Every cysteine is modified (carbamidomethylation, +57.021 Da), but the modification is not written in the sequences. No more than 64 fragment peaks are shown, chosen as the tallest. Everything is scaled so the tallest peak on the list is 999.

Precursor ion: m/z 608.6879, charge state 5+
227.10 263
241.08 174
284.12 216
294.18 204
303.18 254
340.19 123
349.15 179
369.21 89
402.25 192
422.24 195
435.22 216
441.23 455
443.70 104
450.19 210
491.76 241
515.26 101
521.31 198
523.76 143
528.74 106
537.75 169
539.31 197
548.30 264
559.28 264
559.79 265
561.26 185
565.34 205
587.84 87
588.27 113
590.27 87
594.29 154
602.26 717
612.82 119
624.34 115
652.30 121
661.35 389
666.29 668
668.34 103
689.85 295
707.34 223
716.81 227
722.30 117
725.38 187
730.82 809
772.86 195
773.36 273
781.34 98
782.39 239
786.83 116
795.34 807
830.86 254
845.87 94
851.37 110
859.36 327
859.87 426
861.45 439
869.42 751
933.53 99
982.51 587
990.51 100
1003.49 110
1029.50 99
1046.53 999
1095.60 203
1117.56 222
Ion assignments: int(PE) (227.10); int(GPE) (284.12); y3 (303.18); int(PEI) (340.19); y4 (402.25); y8^2+ (435.22); y12^3+ (441.23); b7^2+ (443.70); y9^2+ (491.76); b9-18^2+ (528.74); b9^2+ (537.75); y5 (539.31); y10^2+ (548.30); b10^2+ (602.26); y11^2+ (612.82); y12^2+ (661.35); b11^2+ (666.29); y6 (668.34); y13^2+ (689.85); b12-17^2+ (722.30); y14^2+ (725.38); b12^2+ (730.82); y7 (782.39); b13-17^2+ (786.83); b13^2+ (795.34); b14^2+ (830.86); b15^2+ (859.36); y8 (869.42); y9 (982.51); y10 (1095.60)
Peptide call: REAEERDSTEQEEAGPEILSNEHVGAR at M+1, 90%
Molecular formula: C122H196N40O51; Residues the ladder does not order: R1-D7, S8-T9, G25-R27

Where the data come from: Sample from Homo sapiens. Conditions of this sample: strain: U2OS; treatment: hydroxyurea; time: 24 h; extract: His10-SUMO-2 conjugate purification (denaturing). The proteins underwent trypsin digestion. MS2 fragmentation method: HCD.